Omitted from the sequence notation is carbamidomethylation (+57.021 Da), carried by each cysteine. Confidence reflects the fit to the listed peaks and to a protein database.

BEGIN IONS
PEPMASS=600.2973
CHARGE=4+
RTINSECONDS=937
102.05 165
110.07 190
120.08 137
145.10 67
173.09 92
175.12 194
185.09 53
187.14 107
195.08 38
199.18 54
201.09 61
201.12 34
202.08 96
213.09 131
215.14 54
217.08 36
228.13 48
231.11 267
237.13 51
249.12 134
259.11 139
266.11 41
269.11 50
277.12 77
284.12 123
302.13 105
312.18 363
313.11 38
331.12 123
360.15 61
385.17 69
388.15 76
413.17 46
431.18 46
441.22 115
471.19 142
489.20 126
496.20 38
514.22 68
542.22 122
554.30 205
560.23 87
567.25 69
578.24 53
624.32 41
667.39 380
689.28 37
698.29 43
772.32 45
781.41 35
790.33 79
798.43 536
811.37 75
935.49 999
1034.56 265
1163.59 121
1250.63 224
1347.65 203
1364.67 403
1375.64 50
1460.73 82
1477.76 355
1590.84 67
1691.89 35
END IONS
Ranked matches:
1. EFETAETLLNSEVHMLLEHR - 99%
Calculated mass: 2397.1635 Da; Precursor error: -1.4 ppm; Explained intensity: 81%
Peaks accounted for:
102.05,a1
110.07,H immonium
120.08,F immonium
145.10,int TA-CO
173.09,int TA
175.12,y1
187.14,int TL-CO
201.09,int AE
202.08,int NS
215.14,int TL
217.08,int SE
228.13,int LN
237.13,int VH
249.12,a2
259.11,b2-H2O
269.11,int HM
277.12,b2
284.12,int ETA-H2O
302.13,int ETA
312.18,y2
313.11,int NSE-H2O
331.12,int NSE
388.15,b3-H2O
441.22,y3
489.20,b4-H2O
554.30,y4
560.23,b5-H2O
578.24,b5
667.39,y5
689.28,b6-H2O
790.33,b7-H2O
798.43,y6
935.49,y7
1034.56,y8
1163.59,y9
1250.63,y10
1347.65,y11-NH3
1364.67,y11
1460.73,y12-NH3
1477.76,y12
1590.84,y13
1691.89,y14

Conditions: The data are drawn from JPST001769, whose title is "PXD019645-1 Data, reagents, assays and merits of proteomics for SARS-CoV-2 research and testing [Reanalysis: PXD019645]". Digestion of the proteins employed trypsin. Recorded on Orbitrap Fusion Lumos.